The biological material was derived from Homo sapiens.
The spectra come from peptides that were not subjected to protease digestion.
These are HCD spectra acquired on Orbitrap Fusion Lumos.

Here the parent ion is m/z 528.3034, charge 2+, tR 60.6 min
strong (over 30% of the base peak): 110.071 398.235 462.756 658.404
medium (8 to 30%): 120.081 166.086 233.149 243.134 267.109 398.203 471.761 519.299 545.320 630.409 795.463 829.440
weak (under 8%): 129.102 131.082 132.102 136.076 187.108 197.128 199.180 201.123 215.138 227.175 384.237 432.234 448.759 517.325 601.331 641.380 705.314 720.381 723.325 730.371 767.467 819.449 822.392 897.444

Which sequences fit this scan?
RQFLIHEL
Est. probability: 0.99

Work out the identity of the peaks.
658.404 b5
398.235 b6^2+
462.756 b7^2+
110.071 H immonium
795.463 b6
630.409 a5
243.134 y2-18
398.203 y3
545.320 b4
519.299 precursor-18^2+
120.081 F immonium
267.109 int HE
199.180 int LI-28
132.102 y1
767.467 a6
227.175 int LI
517.325 a4
432.234 b3
641.380 b5-17